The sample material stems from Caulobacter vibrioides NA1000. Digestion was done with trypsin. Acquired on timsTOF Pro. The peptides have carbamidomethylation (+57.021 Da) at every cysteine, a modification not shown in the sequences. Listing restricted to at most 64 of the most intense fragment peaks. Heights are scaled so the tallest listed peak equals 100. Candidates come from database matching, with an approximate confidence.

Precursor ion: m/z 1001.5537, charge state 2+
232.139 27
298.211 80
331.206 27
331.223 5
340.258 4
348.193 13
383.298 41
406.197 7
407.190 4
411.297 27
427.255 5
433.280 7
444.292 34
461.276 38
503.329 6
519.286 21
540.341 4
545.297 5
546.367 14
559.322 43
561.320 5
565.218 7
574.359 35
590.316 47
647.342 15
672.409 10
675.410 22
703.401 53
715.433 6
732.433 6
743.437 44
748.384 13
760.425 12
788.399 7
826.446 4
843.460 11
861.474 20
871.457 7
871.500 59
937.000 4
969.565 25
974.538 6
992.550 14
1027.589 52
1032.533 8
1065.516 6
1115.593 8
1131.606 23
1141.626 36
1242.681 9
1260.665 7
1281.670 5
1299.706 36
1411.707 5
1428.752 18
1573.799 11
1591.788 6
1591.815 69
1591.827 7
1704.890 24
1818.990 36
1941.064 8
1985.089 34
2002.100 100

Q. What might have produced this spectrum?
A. {"IALIYEGTNGVQALDLVGR": 0.99}

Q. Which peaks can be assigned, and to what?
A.
232.139 → y2
298.211 → b3
331.206 → y3
406.197 → internal-IYE
411.297 → b4
444.292 → y4
461.276 → internal-ALIY
546.367 → a5
559.322 → y5
574.359 → b5
672.409 → y6
675.410 → a6
703.401 → b6
732.433 → a7
743.437 → y7
760.425 → b7
843.460 → b8-H2O
861.474 → b8
871.500 → y8
992.550 → p-H2O(2+)
1027.589 → y10
1032.533 → b10
1131.606 → b11
1141.626 → y11
1242.681 → y12
1281.670 → y13-H2O
1299.706 → y13
1411.707 → y14-NH3
1428.752 → y14
1573.799 → y15-H2O
1591.815 → y15
1704.890 → y16
2002.100 → p

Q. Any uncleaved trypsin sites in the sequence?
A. No site was missed.

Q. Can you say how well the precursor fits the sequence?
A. Error in ppm: +1.7 (calculated m/z 1001.5520).